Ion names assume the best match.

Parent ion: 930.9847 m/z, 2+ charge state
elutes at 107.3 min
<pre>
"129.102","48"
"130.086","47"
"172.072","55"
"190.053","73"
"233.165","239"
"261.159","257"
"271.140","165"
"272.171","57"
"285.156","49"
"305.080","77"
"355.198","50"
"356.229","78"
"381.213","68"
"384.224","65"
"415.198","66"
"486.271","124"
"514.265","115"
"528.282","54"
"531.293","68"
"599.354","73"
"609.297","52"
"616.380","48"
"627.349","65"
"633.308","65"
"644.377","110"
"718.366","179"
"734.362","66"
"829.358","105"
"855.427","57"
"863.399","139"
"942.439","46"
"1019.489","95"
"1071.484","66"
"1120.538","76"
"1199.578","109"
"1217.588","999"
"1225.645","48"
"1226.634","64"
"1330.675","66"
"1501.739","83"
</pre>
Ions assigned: y5 at 633.308, y7 at 863.399, y9 at 1019.489, y10 at 1120.538, y11 at 1217.588, y11 2+ at 609.297, y12 at 1330.675, y14 at 1501.739, b2 at 261.159, b5 at 531.293, b6 at 644.377, y1-H2O at 129.102, y1-NH3 at 130.086, y11-H2O at 1199.578, b5-NH3 at 514.265, b6-NH3 at 627.349, a2 at 233.165, a6 at 616.380, internal GN at 172.072, internal VGN at 271.140, internal GNL at 285.156, internal PTGV at 355.198, internal VGNL at 384.224
Top candidate: LFVGNLPTGVTEEDLEK
Confidence: almost certain, 99%
Mods: none
Calculated mass: 1859.9517 Da
Matched intensity: 70%
Bonds covered: 8 of 16
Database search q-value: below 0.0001
Taxon: Dicentrarchus labrax
Observed mass: 1859.955 Da

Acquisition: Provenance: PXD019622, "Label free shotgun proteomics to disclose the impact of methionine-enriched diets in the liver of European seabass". Source species: Dicentrarchus labrax. The sample: material: liver; time: 85 days of feeding. Digestion of the proteins employed trypsin. The instrument in this experiment was Q Exactive.